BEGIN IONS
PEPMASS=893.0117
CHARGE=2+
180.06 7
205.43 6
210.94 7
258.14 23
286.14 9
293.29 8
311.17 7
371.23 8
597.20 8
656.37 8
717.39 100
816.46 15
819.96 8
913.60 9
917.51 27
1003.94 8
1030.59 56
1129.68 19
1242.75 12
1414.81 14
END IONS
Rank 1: SGILGDLVLTVPWSSLK
Confidence in the match: 99%
Other candidates: -
Modifications: none | Chemical formula: C83H137N19O24 | Calculated monoisotopic mass: 1784.0084 Da | Explained intensity: 81% | Bond coverage: 8 of 16 | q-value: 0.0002 | Source protein: Intermembrane lipid transfer protein VPS13 (VPS13, Q07878) | Residues whose order the peaks leave open: S1-I3, G5-D6, P12-K17
Peak labels: 717.39 -> y6; 1030.59 -> y9; 917.51 -> y8; 258.14 -> b3; 1129.68 -> y10; 816.46 -> y7; 1414.81 -> y13; 1242.75 -> y11; 286.14 -> LGD internal; 656.37 -> b7; 371.23 -> b4

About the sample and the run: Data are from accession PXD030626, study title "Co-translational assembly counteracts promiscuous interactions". The analysed material came from Saccharomyces cerevisiae. Sample details: material: affinity pull-down eluate. The peptides result from digestion with trypsin. MS/MS acquired on Orbitrap Fusion Lumos. The software merged each recognised isotope cluster into one peak at charge 1.